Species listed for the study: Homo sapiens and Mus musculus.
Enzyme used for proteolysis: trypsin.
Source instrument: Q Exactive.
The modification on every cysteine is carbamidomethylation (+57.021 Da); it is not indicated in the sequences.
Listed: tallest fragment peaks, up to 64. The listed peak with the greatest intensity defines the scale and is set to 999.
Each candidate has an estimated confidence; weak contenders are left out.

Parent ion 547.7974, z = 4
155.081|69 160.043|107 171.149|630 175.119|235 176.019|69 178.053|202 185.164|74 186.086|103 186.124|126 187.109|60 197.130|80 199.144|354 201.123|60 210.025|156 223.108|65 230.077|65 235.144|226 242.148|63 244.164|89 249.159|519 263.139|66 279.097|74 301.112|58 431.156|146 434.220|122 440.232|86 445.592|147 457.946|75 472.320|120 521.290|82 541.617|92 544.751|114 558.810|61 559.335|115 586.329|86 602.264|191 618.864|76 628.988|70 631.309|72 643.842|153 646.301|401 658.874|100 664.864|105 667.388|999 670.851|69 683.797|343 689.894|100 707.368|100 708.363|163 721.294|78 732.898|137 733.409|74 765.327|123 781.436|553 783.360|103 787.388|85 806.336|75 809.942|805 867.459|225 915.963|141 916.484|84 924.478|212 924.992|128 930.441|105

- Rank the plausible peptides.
  VVAANDGPMPQTREHLLLAR (99%)

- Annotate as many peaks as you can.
    155.081 int(GP)
  171.149 a2
  175.119 y1
  186.086 int(AN)
  199.144 b2
  230.077 int(ND)
  242.148 int(VAA)
  301.112 int(AND)
  472.320 y4
  521.290 y13³⁺
  618.864 y10²⁺
  658.874 y11-NH3²⁺
  667.388 y11²⁺
  732.898 y12²⁺
  781.436 y13²⁺
  809.942 y14²⁺
  867.459 y15²⁺
  915.963 y16-NH3²⁺
  924.478 y16²⁺

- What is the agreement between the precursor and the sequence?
  Against the calculated m/z of 547.7968, the error is +1.0 ppm.

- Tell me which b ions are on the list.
  b2.

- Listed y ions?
  y1, y4, y10, y11, y12, y13, y14, y15 and y16.